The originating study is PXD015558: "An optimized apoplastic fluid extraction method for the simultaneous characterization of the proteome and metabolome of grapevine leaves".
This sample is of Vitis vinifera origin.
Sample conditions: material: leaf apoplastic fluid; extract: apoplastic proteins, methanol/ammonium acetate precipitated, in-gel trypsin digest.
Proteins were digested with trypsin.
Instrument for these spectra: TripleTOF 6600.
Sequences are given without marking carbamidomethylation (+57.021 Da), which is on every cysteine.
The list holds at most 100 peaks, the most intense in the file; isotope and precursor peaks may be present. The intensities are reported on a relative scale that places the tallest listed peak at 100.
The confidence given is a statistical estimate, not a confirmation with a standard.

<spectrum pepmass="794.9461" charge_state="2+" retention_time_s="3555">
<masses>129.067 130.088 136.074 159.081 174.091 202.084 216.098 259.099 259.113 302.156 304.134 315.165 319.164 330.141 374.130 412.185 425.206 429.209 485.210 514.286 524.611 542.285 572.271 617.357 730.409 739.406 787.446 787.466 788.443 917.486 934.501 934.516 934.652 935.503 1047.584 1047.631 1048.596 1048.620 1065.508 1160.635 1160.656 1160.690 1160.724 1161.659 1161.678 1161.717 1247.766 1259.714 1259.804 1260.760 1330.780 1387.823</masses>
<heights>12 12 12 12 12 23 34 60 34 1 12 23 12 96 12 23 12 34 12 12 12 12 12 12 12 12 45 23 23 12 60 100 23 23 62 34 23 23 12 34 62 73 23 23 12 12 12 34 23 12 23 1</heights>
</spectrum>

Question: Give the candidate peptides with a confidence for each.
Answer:
  NSGAVIIFGLNALSGR - secure

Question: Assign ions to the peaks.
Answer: 129.067 -> int(GA) | 174.091 -> a2 | 202.084 -> b2 | 216.098 -> int(SGA) | 259.099 -> b3 | 302.156 -> y3-NH3 | 315.165 -> int(SGAV) | 319.164 -> y3 | 330.141 -> b4 | 412.185 -> b5-NH3 | 429.209 -> b5 | 542.285 -> b6 | 617.357 -> y6 | 730.409 -> y7 | 787.446 -> y8 | 788.443 -> y8 isotope | 917.486 -> y9-NH3 | 934.516 -> y9 | 1047.584 -> y10 | 1048.596 -> y10 isotope | 1160.690 -> y11 | 1161.678 -> y11 isotope | 1259.714 -> y12 | 1330.780 -> y13 | 1387.823 -> y14